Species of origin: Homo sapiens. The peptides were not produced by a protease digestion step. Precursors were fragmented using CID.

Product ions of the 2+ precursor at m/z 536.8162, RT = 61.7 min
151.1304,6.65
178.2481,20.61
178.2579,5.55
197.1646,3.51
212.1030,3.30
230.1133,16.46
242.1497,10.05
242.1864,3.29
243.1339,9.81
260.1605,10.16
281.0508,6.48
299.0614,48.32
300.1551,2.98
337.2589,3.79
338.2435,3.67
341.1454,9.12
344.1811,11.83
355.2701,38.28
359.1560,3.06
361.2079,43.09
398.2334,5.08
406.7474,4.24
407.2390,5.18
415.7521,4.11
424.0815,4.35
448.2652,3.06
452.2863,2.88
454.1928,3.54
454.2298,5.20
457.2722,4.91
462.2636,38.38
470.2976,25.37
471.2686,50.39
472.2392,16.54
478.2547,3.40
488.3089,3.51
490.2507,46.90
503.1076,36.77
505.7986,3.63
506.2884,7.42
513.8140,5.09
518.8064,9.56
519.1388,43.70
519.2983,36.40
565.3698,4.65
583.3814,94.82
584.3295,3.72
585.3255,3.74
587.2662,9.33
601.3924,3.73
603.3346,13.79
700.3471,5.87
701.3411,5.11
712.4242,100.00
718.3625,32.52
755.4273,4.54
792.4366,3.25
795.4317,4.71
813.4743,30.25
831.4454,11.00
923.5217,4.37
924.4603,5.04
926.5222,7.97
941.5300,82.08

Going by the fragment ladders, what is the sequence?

Precursor at m/z 536.8162 and 2+, hence neutral mass 1071.618 Da.

We read the y series from the C-terminus, starting from water plus a proton (19.018):
y2 260.1605: +241.1427 = a mass that would fit L/I + Q
y3 361.2079: +101.0474 = T
y4 490.2507: +129.0428 = E
y5 603.3346: +113.0839 = L/I
y6 718.3625: +115.0279 = D
y7 831.4454: +113.0829 = L/I
Difference between MH+ and the last y ion: 241.18 = a mass that would fit K + L/I

b series (read from the N-terminus; start 1.007, a proton):
b2 242.1864: +241.1791 = a mass that would fit K + L/I
b3 355.2701: +113.0837 = L/I
b4 470.2976: +115.0275 = D
b5 583.3814: +113.0838 = L/I
b6 712.4242: +129.0428 = E
b7 813.4743: +101.0501 = T
b8 941.5300: +128.0557 = Q
The whole peptide (MH+ - H2O) lies 113.08 above the last b ion, matching L/I

From these steps alone: <gap 241.1791>LDLETQL. L = Leu or Ile.

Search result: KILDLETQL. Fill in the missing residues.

The gap of 241.1791 is KI, calculated 241.179.
The peptide's calculated mass is 1071.618 Da.

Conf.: firm
Marked peaks:
212.1030,internal-TQ-H2O
230.1133,internal-TQ
242.1497,y2-H2O
242.1864,b2
243.1339,y2-NH3
260.1605,y2
337.2589,b3-H2O
338.2435,b3-NH3
341.1454,internal-ETQ-H2O
344.1811,y3-NH3
355.2701,b3
359.1560,internal-ETQ
361.2079,y3
398.2334,b7-H2O^2
407.2390,b7^2
452.2863,b4-H2O
462.2636,b8-H2O^2
470.2976,b4
471.2686,b8^2
472.2392,y4-H2O
490.2507,y4
565.3698,b5-H2O
583.3814,b5
585.3255,y5-H2O
603.3346,y5
700.3471,y6-H2O
701.3411,y6-NH3
712.4242,b6
718.3625,y6
813.4743,b7
831.4454,y7
923.5217,b8-H2O
926.5222,y8-H2O
941.5300,b8